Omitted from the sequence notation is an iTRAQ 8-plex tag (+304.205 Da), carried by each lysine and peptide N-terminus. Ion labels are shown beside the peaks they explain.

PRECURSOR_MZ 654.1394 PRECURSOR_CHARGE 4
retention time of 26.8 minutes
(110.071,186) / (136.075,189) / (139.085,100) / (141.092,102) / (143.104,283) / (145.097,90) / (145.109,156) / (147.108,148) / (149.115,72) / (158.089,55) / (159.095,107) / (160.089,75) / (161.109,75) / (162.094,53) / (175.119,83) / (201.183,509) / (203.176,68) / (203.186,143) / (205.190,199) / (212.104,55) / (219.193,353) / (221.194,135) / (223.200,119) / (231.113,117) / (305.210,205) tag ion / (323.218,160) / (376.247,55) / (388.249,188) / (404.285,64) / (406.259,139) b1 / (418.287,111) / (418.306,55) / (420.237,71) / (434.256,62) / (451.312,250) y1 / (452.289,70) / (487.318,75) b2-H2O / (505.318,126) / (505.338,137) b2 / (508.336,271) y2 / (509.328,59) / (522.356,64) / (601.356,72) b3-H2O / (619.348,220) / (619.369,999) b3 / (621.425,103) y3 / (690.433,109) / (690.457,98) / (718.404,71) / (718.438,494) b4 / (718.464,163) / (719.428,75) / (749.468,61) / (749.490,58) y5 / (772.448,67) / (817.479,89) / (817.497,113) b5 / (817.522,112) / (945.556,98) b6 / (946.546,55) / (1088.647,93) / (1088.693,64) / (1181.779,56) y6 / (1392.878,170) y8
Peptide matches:
  TVNVVQFEPNKGAIGK [0.99]
Modifications: only the fixed ones
Chemical formula: C97[13C]21H197N30[15N]3O32
Calculated monoisotopic mass: 2612.5418 Da
Precursor error: -5.1 ppm
Intensity explained: 36%
Cleavages seen: 12 of 15
Observed mass: 2612.528 Da

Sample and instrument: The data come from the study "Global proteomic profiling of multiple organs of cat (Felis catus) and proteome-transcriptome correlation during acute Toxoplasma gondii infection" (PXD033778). Organism(s): Felis catus. Recorded for this sample: time: 7 days post-infection. Peptides were generated by digestion with trypsin. The spectra were recorded on TripleTOF 5600.